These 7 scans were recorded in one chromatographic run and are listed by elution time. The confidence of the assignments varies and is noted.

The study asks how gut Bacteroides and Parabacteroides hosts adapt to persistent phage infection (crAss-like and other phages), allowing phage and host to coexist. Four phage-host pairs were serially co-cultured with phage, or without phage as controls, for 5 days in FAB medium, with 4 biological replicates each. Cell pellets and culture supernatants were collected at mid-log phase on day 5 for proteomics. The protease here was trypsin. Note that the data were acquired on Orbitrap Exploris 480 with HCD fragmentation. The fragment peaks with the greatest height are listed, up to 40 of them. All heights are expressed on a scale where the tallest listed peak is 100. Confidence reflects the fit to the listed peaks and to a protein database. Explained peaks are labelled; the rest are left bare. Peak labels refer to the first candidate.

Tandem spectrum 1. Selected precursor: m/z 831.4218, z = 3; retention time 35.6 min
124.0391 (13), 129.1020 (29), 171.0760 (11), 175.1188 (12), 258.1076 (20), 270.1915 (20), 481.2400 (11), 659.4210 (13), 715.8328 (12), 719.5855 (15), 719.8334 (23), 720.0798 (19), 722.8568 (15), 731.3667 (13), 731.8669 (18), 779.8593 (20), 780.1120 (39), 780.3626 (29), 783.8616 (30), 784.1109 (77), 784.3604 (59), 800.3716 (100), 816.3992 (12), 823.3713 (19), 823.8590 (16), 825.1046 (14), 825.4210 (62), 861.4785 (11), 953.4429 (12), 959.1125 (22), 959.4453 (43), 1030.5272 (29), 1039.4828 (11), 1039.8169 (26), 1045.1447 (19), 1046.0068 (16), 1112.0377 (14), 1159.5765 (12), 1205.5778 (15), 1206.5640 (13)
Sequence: unidentified

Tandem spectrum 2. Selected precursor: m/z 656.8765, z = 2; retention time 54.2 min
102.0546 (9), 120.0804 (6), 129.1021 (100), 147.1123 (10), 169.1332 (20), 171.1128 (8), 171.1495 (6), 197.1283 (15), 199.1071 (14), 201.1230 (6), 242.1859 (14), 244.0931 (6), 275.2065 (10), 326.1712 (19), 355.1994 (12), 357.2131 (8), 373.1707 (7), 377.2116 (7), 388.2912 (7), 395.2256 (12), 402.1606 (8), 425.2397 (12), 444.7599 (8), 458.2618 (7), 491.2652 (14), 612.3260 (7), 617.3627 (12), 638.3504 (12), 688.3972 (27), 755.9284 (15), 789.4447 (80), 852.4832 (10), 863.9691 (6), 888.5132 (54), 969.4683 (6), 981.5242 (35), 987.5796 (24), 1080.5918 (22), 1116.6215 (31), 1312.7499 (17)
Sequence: unidentified
A peptide near this m/z would explain some peaks: LKDTPTPVEVVTANDIKK [z=3] - 147.1123 [y1] | 242.1859 [b2] | 275.2065 [y2] | 357.2131 [b3] | 388.2912 [y3] | 458.2618 [b4] | 617.3627 [y5] | 688.3972 [y6] | 789.4447 [y7] | 852.4832 [b8] | 888.5132 [y8] | 981.5242 [b9] | 987.5796 [y9] | 1080.5918 [b10] | 1116.6215 [y10] | 1312.7499 [y12]

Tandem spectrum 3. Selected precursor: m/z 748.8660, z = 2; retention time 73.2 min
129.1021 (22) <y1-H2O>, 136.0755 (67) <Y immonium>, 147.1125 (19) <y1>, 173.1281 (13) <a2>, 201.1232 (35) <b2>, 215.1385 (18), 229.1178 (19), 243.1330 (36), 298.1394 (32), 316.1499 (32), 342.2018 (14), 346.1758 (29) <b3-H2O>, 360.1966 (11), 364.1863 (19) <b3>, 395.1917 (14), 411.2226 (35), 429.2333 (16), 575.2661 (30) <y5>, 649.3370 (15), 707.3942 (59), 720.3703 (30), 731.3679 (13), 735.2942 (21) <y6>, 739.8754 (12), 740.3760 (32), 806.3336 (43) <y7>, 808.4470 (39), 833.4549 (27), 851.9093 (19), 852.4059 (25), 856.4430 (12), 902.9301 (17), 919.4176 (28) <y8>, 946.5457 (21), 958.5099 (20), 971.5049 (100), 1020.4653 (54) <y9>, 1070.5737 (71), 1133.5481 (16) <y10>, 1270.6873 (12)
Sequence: LSYLTIAC[Carbamidomethyl]PDTDK
Conf.: very strong
Alternative assignments: none in contention

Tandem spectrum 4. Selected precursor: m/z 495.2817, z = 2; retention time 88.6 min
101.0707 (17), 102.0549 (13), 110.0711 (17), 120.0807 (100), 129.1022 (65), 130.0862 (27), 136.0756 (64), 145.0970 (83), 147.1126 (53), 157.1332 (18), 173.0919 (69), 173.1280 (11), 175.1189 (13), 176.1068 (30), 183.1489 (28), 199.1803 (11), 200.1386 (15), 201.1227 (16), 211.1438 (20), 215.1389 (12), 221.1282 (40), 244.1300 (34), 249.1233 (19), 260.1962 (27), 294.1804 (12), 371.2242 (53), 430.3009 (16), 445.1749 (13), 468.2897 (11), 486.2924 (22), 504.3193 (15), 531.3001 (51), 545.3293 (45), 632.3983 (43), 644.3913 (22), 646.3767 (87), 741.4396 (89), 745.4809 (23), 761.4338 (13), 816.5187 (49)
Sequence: no confident match

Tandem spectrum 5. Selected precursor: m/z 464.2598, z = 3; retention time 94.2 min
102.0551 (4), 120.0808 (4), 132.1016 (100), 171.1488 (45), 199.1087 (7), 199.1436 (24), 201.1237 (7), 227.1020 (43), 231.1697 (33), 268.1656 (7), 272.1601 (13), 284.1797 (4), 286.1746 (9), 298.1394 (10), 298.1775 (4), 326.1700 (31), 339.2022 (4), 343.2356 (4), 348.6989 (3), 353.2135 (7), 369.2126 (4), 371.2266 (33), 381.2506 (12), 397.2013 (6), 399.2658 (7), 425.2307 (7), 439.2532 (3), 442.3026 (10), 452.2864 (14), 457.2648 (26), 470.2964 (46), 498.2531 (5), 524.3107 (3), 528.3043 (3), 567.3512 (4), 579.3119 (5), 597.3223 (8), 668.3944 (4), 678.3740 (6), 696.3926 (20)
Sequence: unknown
A peptide near this m/z would explain some peaks: VVSLAPEVL [z=2] - 132.1016 [y1] | 199.1436 [b2] | 231.1697 [y2] | 286.1746 [b3] | 457.2648 [y4] | 470.2964 [b5] | 528.3043 [y5] | 567.3512 [b6] | 696.3926 [b7]

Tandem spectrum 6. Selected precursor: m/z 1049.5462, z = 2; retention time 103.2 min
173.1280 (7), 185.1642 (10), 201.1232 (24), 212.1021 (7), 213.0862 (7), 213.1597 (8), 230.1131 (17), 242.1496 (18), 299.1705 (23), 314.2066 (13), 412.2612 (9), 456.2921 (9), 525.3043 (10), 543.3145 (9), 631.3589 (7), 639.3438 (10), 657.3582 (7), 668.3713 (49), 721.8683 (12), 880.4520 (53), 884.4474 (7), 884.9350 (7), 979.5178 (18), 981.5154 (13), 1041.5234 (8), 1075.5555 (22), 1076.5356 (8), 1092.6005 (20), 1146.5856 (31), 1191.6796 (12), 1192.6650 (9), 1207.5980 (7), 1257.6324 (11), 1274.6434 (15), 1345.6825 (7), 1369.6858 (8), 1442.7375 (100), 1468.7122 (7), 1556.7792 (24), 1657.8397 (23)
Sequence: no confident match
A peptide near this m/z would explain some peaks: SLIQTNPAQASEEVEELLK [z=2] - 201.1232 [b2] | 314.2066 [b3] | 543.3145 [b5] | 657.3582 [b6] | 1075.5555 [y9] | 1146.5856 [y10] | 1274.6434 [y11] | 1345.6825 [y12] | 1442.7375 [y13] | 1556.7792 [y14]

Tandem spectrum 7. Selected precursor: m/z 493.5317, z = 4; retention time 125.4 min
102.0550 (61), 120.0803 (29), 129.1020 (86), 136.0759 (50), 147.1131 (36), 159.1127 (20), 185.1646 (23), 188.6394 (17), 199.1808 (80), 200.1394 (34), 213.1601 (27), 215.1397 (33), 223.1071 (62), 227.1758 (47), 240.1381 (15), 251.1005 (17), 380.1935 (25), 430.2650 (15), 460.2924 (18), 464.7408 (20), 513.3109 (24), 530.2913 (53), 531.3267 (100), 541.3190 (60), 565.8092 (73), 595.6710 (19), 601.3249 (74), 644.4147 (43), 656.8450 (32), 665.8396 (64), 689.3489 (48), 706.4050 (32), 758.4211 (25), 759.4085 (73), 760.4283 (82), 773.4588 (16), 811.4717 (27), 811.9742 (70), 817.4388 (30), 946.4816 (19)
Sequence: unassigned